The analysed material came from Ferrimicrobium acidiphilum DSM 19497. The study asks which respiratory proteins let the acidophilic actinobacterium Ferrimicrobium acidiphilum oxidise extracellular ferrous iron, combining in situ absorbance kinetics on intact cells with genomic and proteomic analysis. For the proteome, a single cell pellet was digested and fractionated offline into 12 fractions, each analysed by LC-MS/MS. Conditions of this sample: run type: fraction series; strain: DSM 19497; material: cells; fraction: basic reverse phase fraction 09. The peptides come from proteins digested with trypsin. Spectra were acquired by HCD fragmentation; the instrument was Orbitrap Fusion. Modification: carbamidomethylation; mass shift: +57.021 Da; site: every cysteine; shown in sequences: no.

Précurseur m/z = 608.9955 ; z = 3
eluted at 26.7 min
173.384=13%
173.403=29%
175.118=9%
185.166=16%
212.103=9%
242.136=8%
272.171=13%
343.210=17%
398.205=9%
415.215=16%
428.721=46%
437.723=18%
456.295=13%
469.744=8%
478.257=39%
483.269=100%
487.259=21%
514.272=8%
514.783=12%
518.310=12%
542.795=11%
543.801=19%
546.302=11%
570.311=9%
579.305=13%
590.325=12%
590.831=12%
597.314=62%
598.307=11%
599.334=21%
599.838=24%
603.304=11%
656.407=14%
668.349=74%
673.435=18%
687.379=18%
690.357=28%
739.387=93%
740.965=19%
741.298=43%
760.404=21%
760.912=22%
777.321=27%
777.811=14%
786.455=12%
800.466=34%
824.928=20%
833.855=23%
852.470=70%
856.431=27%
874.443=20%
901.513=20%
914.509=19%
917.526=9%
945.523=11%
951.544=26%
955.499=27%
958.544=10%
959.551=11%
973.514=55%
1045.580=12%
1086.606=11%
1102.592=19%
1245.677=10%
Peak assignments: y1 at 175.118; int(PN) at 212.103; y4++ at 242.136; int(NPSV) at 398.205; b8-H2O++ at 428.721; b8++ at 437.723; b9-H2O++ at 478.257; y4 at 483.269; b9++ at 487.259; b10++ at 543.801; b11-H2O++ at 570.311; y5 at 597.314; y6 at 668.349; b6 at 690.357; y7 at 739.387; b15-NH3++ at 760.404; b15-NH3++ M+1 at 760.912; y8 at 852.470; b8-H2O at 856.431; b8 at 874.443; a9 at 945.523; y9 at 951.544; b9-H2O at 955.499; b9 at 973.514; b10 at 1086.606
Rank 1: VEHLPNPSVIAANPPNR
P(correct): 99%
PTMs: none
Molecular formula: C80H129N25O24
Mass error: +0.2 ppm
Share of listed intensity explained: 57%
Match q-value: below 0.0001
Protein: NAD-specific glutamate dehydrogenase (gdhB, A0A0D8FYP6)
Position in protein: 1226-1242
Termini: one end was not made by the enzyme